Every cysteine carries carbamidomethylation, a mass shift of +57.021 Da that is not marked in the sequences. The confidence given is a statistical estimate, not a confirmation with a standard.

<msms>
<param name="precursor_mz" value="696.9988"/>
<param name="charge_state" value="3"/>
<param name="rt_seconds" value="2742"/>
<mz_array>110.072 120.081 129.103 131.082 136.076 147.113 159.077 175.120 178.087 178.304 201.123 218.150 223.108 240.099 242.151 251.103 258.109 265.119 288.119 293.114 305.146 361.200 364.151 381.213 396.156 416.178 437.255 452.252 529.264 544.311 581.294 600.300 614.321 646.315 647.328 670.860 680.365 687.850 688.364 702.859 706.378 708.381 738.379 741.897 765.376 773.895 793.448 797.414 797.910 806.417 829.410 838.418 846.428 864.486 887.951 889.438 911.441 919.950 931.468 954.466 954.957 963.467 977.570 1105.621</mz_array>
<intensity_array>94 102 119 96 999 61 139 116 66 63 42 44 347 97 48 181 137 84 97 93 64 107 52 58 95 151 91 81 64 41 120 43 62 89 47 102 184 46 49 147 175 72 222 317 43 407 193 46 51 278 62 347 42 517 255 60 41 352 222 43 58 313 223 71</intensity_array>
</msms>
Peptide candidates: {"YSYEAALM(ox)ALHDRDVYR": "99%"}
Modified residues: oxidation on M8; Monoisotopic mass: 2087.9735 Da; Precursor error: +0.5 ppm; Explained intensity: 63%; Backbone bonds with an ion: 10 of 16; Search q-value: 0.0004; Measured neutral mass: 2087.975 Da; Residues the ladder does not order: M8-D12, R13-D14, V15-Y16
Annotated peaks: y1 +R (175.12), y3 +VY (437.26), y5 +RD (708.38), y10++ (646.32), y11++ +L (702.86), y12++ +A (738.38), y13++ +A (773.90), y14++ +E (838.42), y15++ +Y (919.95), y16++ +S (963.47), b2 +YS (251.10), y10-CH4SO++ (614.32), y11-CH4SO++ (670.86), y12-CH4SO++ (706.38), y13-CH4SO++ (741.90), y14-CH4SO++ (806.42), y14-H2O++ (829.41), y15-CH4SO++ (887.95), y15-NH3++ (911.44), y16-CH4SO++ (931.47), y16-H2O++ (954.47), y16-NH3++ (954.96), b3-H2O (396.16), a2 (223.11), int(YE-CO) (265.12), int(YE) (293.11), int(YEA) (364.15), imm(H) (110.07), imm(Y) (136.08)

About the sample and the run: Enzyme: trypsin. Fragment spectra were generated by HCD and measured on Orbitrap Fusion Lumos.